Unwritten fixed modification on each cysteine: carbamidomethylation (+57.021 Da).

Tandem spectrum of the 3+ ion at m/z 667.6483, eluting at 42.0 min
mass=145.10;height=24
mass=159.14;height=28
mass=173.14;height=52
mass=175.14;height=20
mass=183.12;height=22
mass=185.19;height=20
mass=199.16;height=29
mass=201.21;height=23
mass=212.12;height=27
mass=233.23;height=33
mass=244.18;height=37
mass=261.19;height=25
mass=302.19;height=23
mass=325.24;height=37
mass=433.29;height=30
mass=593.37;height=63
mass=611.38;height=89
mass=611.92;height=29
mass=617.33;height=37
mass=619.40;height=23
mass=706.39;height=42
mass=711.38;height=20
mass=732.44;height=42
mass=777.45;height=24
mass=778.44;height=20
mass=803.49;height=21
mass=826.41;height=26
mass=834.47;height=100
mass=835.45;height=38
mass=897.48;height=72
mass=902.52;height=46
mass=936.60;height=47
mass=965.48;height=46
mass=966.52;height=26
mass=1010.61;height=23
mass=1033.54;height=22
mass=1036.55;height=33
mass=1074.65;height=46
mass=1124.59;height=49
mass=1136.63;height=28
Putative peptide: TAALFDVSCAMGAICATNK (confident, 99%)
Mods: only the fixed ones
Formula: C83H137N23O28S3
Calculated monoisotopic mass: 1999.9166 Da
Cleavages seen: 9 of 18
From protein: Polyprenyl synthetase (Nmar_0312, A9A424)
Position in protein: 174-192
Residues the ladder does not order: T1-A2, L4-D6, V7-M11, A16-T17, N18-K19
Annotation:
a2: 145.10
b2: 173.14
b3: 244.18
y2: 261.19
y4: 433.29
y5: 593.37
b6: 619.40
y6: 706.39
y7: 777.45
y8: 834.47
y8 iso1: 835.45
y9 or b9: 965.48
y10 or b10: 1036.55

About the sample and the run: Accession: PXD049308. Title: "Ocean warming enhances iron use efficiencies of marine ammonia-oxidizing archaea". The sample under study is from Nitrosopumilus maritimus SCM1. Sample details: strain: SCM1; material: whole cells; medium: trace metal clean medium with 1 mM ammonia. Proteins were subjected to digestion with trypsin. Measured on Orbitrap Fusion. Fragment masses are of low resolution, good to about 0.5 m/z.